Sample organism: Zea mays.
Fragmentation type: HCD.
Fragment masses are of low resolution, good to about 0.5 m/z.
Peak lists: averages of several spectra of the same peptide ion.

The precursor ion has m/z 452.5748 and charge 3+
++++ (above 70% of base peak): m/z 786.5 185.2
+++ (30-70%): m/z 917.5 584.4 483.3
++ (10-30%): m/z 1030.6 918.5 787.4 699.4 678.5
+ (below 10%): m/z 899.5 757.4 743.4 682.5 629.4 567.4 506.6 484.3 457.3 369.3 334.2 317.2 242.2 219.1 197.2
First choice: VLILMSDTGGGHR
Probability correct: 0.99
Intensity explained: 92%
Identified fragments: 786.5 [y8], 185.2 [a2], 584.4 [y6], 917.5 [y9], 483.3 [y5], 699.4 [y7], 787.4 [y8 isotope], 918.5 [y9 isotope], 1030.6 [y10], 899.5 [y9-H2O], 484.3 [y5 isotope], 242.2 [y5++], 567.4 [y6-NH3], 369.3 [y3], 682.5 [y7-NH3]